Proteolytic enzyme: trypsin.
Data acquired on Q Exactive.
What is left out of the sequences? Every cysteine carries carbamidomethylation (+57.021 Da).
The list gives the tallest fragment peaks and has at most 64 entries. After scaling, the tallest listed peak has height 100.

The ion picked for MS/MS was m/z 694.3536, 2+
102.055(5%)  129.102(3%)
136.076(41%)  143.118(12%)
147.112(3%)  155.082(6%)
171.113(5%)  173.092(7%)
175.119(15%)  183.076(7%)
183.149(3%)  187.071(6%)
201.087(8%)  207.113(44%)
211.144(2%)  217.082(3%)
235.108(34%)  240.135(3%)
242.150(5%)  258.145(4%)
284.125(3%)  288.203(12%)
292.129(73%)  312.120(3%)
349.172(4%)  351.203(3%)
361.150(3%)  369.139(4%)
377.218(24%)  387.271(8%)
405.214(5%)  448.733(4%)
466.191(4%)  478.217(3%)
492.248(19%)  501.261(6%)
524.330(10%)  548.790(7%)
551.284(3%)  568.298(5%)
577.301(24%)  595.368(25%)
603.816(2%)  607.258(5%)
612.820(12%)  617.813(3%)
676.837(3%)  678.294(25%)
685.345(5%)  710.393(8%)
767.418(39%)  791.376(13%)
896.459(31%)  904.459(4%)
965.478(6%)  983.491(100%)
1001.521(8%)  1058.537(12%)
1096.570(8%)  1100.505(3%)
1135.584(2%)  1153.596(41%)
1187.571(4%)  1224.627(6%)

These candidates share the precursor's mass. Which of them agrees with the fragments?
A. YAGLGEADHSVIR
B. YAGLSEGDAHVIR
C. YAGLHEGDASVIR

Choice B, YAGLSEGDAHVIR.

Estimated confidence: 99%
Fragment matches: 102.055 -> immonium E, 136.076 -> immonium Y, 143.118 -> int GL-CO, 171.113 -> int GL, 175.119 -> y1, 187.071 -> int EG, 207.113 -> a2, 217.082 -> int SE, 235.108 -> b2, 240.135 -> int GLS-H2O, 242.150 -> int AGL, 258.145 -> int GLS, 288.203 -> y2, 292.129 -> b3, 377.218 -> a4, 387.271 -> y3, 405.214 -> b4, 448.733 -> y8++, 492.248 -> b5, 524.330 -> y4, 548.790 -> y10++, 568.298 -> y11-H2O++, 577.301 -> y11++, 595.368 -> y5, 603.816 -> y12-H2O++, 612.820 -> y12++, 685.345 -> parent-H2O++, 710.393 -> y6, 767.418 -> y7, 896.459 -> y8, 965.478 -> y9-H2O, 983.491 -> y9, 1096.570 -> y10, 1100.505 -> b11, 1135.584 -> y11-H2O, 1153.596 -> y11, 1224.627 -> y12